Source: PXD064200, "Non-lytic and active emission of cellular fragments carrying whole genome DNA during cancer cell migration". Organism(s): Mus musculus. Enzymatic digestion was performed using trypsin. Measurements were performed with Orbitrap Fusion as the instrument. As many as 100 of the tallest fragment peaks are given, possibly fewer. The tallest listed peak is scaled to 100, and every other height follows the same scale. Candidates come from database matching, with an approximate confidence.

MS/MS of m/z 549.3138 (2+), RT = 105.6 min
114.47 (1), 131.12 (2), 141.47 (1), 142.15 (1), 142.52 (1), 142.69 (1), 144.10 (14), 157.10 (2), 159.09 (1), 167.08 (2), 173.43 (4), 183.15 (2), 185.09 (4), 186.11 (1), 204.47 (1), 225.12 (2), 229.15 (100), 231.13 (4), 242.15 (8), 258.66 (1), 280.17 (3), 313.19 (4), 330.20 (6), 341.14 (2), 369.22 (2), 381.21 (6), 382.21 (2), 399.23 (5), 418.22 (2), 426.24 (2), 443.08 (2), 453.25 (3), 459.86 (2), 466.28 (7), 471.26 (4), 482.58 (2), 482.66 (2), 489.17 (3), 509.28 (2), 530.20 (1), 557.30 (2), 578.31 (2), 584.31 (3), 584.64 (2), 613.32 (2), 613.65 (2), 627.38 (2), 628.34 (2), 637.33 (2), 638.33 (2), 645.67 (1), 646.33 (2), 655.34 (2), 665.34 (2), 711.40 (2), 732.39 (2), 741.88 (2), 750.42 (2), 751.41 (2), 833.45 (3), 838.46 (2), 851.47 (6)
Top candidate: LQASAPSLTPI (prob. 99%)
Modified residues: none; Theoretical neutral mass: 1096.6128 Da; Precursor error: +0.2 ppm; Share of listed intensity explained: 60%; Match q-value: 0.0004; From protein: Gap junction beta-3 protein (Gjb3, P28231); Residues: 260-270; Species: Mus musculus
Peak labels: int PS-CO (157.10), int PS-H2O (167.08), int PS (185.09), b2-NH3 (225.12), y2 (229.15), b2 (242.15), b3 (313.19), y3 (330.20), b4-H2O (382.21), int PSLT (399.23), b5-H2O (453.25), b5 (471.26), y6 (627.38), b7-H2O (637.33), b7 (655.34), b8-H2O (750.42), y9-H2O (838.46), b9-H2O (851.47)